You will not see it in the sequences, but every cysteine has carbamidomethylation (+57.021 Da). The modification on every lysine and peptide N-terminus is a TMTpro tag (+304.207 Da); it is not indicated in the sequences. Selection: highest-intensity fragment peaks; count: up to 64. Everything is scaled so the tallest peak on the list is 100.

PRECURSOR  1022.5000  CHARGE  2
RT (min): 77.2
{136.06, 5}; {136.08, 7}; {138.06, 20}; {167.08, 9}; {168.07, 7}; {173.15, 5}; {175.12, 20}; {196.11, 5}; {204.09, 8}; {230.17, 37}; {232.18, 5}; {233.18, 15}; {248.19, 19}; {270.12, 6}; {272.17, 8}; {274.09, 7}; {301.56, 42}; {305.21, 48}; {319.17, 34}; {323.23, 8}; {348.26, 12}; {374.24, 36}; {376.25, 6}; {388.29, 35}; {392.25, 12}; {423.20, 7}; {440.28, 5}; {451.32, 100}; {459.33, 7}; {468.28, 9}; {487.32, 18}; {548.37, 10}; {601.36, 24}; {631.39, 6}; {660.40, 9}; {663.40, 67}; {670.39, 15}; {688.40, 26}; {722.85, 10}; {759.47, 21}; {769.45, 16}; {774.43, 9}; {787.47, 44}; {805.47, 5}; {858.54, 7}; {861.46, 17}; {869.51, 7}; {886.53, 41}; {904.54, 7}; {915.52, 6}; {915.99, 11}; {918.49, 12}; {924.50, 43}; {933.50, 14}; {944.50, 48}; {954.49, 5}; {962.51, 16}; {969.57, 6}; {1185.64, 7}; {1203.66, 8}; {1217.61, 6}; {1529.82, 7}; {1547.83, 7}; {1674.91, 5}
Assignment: S[Phospho]LNSVVTS[Phospho]EPDK (fair); or SLNS[Phospho]VVTS[Phospho]EPDK (speculative)
Same sequence; the site is what is uncertain.
Protein: Copper-transporting ATPase 1 (Atp7a, Q64430) | Observed mass: 2042.985 Da
Peak annotations (first sequence):
{136.06, 5} ?; {136.08, 7} ?; {138.06, 20} ?; {167.08, 9} ?; {168.07, 7} ?; {173.15, 5} ?; {175.12, 20} ?; {196.11, 5} ?; {204.09, 8} ?; {230.17, 37} ?; {232.18, 5} ?; {233.18, 15} ?; {248.19, 19} ?; {270.12, 6} ?; {272.17, 8} ?; {274.09, 7} ?; {301.56, 42} ?; {305.21, 48} whole tag; {319.17, 34} ?; {323.23, 8} ?; {348.26, 12} ?; {374.24, 36} ?; {376.25, 6} ?; {388.29, 35} ?; {392.25, 12} ?; {423.20, 7} ?; {440.28, 5} ?; {451.32, 100} y1; {459.33, 7} ?; {468.28, 9} ?; {487.32, 18} b2-H3PO4; {548.37, 10} ?; {601.36, 24} b3-H3PO4; {631.39, 6} ?; {660.40, 9} ?; {663.40, 67} y3; {670.39, 15} ?; {688.40, 26} b4-H3PO4; {722.85, 10} ?; {759.47, 21} ?; {769.45, 16} ?; {774.43, 9} y4-H2O; {787.47, 44} b5-H3PO4; {805.47, 5} ?; {858.54, 7} ?; {861.46, 17} y5-H3PO4; {869.51, 7} ?; {886.53, 41} b6-H3PO4; {904.54, 7} ?; {915.52, 6} ?; {915.99, 11} ?; {918.49, 12} ?; {924.50, 43} ?; {933.50, 14} ?; {944.50, 48} ?; {954.49, 5} ?; {962.51, 16} y6-H3PO4; {969.57, 6} ?; {1185.64, 7} ?; {1203.66, 8} ?; {1217.61, 6} ?; {1529.82, 7} ?; {1547.83, 7} ?; {1674.91, 5} ?

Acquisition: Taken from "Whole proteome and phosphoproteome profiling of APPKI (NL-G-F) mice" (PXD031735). Origin (species): Mus musculus. Experimental condition: material: brain. The protease used was trypsin. Fragment spectra were generated by HCD and measured on Q Exactive HF.